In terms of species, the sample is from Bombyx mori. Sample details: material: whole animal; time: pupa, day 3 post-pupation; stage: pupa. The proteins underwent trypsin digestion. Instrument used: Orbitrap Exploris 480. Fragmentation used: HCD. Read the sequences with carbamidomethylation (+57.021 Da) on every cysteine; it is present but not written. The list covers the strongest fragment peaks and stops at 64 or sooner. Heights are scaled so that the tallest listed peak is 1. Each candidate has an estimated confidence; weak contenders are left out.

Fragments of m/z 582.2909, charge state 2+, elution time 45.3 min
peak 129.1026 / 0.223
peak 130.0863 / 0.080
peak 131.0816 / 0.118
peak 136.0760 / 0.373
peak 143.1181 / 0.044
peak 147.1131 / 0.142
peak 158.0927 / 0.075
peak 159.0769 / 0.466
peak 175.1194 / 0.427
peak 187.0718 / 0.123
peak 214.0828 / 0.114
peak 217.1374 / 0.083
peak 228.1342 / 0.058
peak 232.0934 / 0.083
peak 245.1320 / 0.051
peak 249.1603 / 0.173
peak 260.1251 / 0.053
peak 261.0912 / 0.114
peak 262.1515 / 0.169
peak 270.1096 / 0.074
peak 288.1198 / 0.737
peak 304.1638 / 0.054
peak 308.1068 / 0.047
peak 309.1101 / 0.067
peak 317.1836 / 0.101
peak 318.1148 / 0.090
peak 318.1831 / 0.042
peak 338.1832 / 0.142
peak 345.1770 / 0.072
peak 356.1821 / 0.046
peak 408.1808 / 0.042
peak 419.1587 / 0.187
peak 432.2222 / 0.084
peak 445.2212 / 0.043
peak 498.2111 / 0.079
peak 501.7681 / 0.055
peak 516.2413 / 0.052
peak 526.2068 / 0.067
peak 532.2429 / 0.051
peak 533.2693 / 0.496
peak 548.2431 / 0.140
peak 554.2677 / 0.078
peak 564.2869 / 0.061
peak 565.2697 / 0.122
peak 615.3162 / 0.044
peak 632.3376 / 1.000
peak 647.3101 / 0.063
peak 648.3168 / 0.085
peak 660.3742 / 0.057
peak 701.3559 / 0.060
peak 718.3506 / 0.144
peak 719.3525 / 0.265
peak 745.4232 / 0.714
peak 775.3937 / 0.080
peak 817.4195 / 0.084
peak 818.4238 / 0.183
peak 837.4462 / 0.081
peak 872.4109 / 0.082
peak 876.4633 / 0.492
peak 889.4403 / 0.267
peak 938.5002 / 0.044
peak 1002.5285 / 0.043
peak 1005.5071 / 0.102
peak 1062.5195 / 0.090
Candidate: TGEMIVTQER
Confidence: very high, 99%
Modifications: none
Calculated mass: 1162.5652 Da
Error: +1.7 ppm
Backbone bonds with an ion: 9 of 9
Species: Bombyx mori
Observed mass: 1162.567 Da
Peak identities:
a2: 131.0816
y1-17: 158.0927
b2: 159.0769
y1: 175.1194
GE internal: 187.0718
MI-28 internal: 217.1374
MI internal: 245.1320
a3: 260.1251
EM internal: 261.0912
b3-18: 270.1096
b3: 288.1198
y2: 304.1638
GEM internal: 318.1148
b4: 419.1587
y3: 432.2222
y4-17: 516.2413
b5: 532.2429
y4: 533.2693
y5-17: 615.3162
y5: 632.3376
y6: 745.4232
y7: 876.4633
y8: 1005.5071
y9: 1062.5195
Likely interfering peptide: SSGLVAVGGGDSR/2 at m/z 581.30, with b3 232.0934, y2 262.1515, b4 345.1770, y6 548.2431, y7 647.3101, y8 718.3506, y9 817.4195